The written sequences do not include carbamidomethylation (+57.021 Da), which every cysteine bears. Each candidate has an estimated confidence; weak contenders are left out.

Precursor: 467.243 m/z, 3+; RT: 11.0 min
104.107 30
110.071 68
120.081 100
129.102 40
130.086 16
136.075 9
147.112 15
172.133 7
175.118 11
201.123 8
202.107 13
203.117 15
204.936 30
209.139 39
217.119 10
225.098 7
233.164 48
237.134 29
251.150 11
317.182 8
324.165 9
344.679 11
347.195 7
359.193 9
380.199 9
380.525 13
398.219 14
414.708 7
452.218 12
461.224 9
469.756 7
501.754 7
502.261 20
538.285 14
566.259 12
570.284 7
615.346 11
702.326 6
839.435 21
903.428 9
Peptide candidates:
#1 FIHVSHLNASM(ox)K (secure)
Mods: oxidation on M11
Chemical formula: C62H98N18O17S
Theoretical neutral mass: 1398.7078 Da
Share of listed intensity explained: 75%
Cleavages seen: 6 of 11
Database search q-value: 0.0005
Taxon: Mus musculus
Residues whose order the peaks leave open: F1-I2, S5-L7, A9-M11
Ions assigned:
- 110.071: immonium H
- 120.081: immonium F
- 129.102: y1-H2O+
- 130.086: y1-NH3+
- 147.112: y1+
- 209.139: HV-CO internal
- 225.098: SH internal
- 233.164: a2+
- 237.134: HV internal
- 251.150: IH internal
- 317.182: y3-CH4SO+
- 324.165: HVS internal
- 380.525: y10+++
- 398.219: b3+
- 452.218: y4+
- 461.224: HVSH internal
- 469.756: y9-CH4SO++
- 501.754: y9++
- 502.261: y5-CH4SO+
- 538.285: y10-CH4SO++
- 566.259: y5+
- 570.284: y10++
- 615.346: y6-CH4SO+
- 839.435: y8-CH4SO+
- 903.428: y8+

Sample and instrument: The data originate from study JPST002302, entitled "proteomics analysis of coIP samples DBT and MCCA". Taxonomy: Mus musculus. Sample details: treatment: anti-MCCA antibody pull-down. Protease used: trypsin. Instrument and fragmentation method: Q Exactive, HCD.